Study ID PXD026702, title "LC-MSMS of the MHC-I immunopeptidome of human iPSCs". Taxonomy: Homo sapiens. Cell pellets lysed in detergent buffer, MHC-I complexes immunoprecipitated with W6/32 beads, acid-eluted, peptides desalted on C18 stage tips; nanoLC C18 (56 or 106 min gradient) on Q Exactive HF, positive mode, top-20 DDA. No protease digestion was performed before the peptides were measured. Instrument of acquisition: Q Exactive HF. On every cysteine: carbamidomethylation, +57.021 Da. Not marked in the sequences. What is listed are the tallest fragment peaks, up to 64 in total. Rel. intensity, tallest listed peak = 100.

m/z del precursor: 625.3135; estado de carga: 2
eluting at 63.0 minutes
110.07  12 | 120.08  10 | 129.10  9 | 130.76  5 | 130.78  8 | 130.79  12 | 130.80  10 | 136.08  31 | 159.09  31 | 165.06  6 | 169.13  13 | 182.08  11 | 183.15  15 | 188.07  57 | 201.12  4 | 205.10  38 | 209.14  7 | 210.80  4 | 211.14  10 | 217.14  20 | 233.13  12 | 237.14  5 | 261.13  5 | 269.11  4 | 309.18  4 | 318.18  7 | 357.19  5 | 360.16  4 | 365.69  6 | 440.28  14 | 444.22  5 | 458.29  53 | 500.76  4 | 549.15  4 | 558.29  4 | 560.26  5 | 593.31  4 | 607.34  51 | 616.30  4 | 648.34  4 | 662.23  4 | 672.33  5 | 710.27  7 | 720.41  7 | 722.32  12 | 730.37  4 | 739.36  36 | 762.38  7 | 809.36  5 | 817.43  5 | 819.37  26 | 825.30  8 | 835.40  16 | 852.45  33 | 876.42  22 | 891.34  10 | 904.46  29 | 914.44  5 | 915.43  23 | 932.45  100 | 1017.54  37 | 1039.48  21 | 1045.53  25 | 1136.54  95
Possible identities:
1. LPYNNKSDIW 0.99
Modified residues: none | Formula: C58H84N14O17 | Mass error: -1.2 ppm | Intensity explained: 48% | Backbone bonds with an ion: 8 of 9 | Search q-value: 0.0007 | Species: Homo sapiens
Assignments:
ion	m/z
y1	205.10
y2	318.18
y5	648.34
y6	762.38
y7	876.42
y8	1039.48
y9	1136.54
b2	211.14
b7	817.43
b8	932.45
b9	1045.53
y9-17(2+)	560.26
b8-18	914.44
b8-17	915.43
a2	183.15
a9	1017.54
prec-18(2+)	616.30
internal-PY-28	233.13
internal-PY	261.13
internal-NNKS	444.22
Imm-Y	136.08
Imm-W	159.09